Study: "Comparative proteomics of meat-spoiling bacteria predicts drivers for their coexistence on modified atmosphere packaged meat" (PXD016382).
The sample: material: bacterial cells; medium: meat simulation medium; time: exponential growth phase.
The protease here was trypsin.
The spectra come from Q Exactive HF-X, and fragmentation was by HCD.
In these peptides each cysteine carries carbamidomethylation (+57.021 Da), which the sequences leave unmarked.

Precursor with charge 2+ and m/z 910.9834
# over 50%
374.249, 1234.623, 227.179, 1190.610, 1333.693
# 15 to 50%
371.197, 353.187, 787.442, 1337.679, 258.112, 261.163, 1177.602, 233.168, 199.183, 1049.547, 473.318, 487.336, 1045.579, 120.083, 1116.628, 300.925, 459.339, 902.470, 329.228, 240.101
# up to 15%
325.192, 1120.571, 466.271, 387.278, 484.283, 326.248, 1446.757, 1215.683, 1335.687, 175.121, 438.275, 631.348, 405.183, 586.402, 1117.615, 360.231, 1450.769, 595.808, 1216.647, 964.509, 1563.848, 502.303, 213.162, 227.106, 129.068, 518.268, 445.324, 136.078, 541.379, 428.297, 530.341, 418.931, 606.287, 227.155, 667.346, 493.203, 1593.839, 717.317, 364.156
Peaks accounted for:
120.083 → imm F
240.101 → b2-H2O+
258.112 → b2+
353.187 → b3-H2O+
371.197 → b3+
374.249 → int(LIF)
466.271 → b4-H2O+
484.283 → b4+
595.808 → y10++
631.348 → b5+
717.317 → int(PEIS[Formyl]FD)
902.470 → precursor-NH3++
964.509 → y8+
1190.610 → y10+
1337.679 → y11+
1450.769 → y12+
1563.848 → y13+
What it could be:
* EQLIFPEIS[Formyl]FDLVDK	0.25